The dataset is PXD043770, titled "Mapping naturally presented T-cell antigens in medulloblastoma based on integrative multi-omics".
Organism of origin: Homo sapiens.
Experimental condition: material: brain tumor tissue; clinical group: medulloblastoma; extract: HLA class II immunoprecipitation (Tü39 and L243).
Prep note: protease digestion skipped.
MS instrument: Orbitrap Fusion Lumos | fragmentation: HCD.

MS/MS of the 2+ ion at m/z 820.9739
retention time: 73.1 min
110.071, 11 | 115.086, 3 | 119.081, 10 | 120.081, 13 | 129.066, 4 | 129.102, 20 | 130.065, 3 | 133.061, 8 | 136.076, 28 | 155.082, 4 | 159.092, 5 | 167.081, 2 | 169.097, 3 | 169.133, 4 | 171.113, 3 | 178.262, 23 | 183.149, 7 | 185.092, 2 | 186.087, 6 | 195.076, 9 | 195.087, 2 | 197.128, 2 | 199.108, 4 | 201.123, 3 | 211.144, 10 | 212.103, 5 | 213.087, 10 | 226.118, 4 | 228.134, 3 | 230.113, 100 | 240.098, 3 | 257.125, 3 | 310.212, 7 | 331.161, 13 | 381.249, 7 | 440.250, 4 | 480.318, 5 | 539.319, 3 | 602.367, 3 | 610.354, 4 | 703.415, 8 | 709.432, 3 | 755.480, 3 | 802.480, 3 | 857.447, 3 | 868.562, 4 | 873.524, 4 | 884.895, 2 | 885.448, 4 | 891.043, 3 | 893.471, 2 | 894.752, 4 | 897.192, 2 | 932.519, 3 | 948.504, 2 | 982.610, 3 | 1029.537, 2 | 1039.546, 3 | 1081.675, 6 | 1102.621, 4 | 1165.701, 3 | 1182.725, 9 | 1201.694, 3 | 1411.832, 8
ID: TQPLVAVKFLNVTPN - very high, 99%
Calculated mass: 1639.9297 Da
Mass error: +2.1 ppm
Intensity explained: 43%
Cleavages seen: 8 of 14
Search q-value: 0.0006
Taxon: Homo sapiens
Observed mass: 1639.933 Da
Identified fragments: imm(F) (120.081); y1 (133.061); b2-H2O (212.103); b2-NH3 (213.087); b2 (230.113); internal-PLV (310.212); y3 (331.161); internal-PLVA (381.249); b4 (440.250); internal-PLVAV (480.318); b5 (539.319); b6 (610.354); y8 (932.519); y10 (1102.621); y11 (1201.694); b13 (1411.832)